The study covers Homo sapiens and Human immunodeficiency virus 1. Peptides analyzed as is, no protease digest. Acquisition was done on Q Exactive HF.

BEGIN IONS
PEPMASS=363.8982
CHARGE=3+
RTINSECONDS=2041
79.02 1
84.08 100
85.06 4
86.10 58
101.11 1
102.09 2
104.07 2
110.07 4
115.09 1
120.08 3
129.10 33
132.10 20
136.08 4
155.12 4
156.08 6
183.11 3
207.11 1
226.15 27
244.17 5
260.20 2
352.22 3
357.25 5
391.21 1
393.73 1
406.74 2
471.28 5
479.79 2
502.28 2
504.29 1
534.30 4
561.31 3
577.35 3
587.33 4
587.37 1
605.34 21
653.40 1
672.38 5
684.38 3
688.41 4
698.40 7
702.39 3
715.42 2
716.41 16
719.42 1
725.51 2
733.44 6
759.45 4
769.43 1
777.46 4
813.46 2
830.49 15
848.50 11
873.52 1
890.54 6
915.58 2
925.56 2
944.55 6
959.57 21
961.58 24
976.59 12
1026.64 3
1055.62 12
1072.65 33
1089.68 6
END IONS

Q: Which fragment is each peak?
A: 84.08 = immonium K-NH3, 86.10 = immonium L/I, 101.11 = a1, 132.10 = y1, 136.08 = immonium Y, 183.11 = b2-NH3, 260.20 = y2, 357.25 = y3, 391.21 = int(AYR), 406.74 = b7-H2O^2+, 471.28 = b8-NH3^2+, 479.79 = b8^2+, 502.28 = b4-NH3, 504.29 = int(AYRL), 534.30 = int(YRLT), 715.42 = b6-H2O, 716.41 = b6-NH3, 733.44 = b6, 813.46 = b7-NH3, 830.49 = b7, 873.52 = y7-NH3, 890.54 = y7, 944.55 = y8-NH3, 961.58 = y8, 1089.68 = p

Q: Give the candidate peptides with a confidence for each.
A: {"KAYRLTPKL": "99%"}

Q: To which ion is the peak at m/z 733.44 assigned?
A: m/z 733.44 represents b6, namely the first 6 residues (KAYRLT), charge 1+.

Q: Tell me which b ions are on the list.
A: b6, b7 and b8.

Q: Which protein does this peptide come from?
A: Eukaryotic translation initiation factor 3 subunit H (EIF3H, O15372, Homo sapiens), residues 165 to 173.

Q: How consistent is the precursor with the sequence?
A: Referenced to the computed m/z of 363.8975, the error is +2.0 ppm.